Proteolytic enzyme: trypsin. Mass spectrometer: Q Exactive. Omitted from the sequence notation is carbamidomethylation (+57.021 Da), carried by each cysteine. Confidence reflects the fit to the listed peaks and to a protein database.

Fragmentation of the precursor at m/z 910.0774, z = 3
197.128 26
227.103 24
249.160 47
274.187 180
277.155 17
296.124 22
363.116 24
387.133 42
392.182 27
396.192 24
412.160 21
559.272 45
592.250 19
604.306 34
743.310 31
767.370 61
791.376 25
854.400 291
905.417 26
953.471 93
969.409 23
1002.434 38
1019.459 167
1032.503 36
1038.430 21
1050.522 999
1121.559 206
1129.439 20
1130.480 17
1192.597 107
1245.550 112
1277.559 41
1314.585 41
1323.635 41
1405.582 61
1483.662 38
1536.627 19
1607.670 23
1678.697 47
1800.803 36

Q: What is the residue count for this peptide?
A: Number of residues: 23.

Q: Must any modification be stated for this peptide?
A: No, there is none to report.

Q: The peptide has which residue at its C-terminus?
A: Arginine, R.

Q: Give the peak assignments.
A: 274.187 -> y2 | 604.306 -> y5 | 767.370 -> y6 | 854.400 -> y7 | 953.471 -> y8 | 1050.522 -> y9 | 1121.559 -> y10 | 1192.597 -> y11 | 1323.635 -> y12 | 1483.662 -> y13 | 277.155 -> b2 | 392.182 -> b3 | 791.376 -> b6 | 396.192 -> b6^2+ | 905.417 -> b7 | 1019.459 -> b8 | 1245.550 -> b10 | 1405.582 -> b11 | 1536.627 -> b12 | 1607.670 -> b13 | 1678.697 -> b14 | 1277.559 -> b22^2+ | 1032.503 -> y9-H2O | 1002.434 -> b8-NH3 | 249.160 -> a2 | 197.128 -> int(PV) | 227.103 -> int(PE) | 363.116 -> int(CMA) | 387.133 -> int(PEC)

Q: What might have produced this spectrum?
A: {"LYDYVHNNPECMAAPVSYTNDVR": "99%"}

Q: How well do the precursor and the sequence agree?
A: Theoretical m/z = 910.0759, thus error = +1.7 ppm.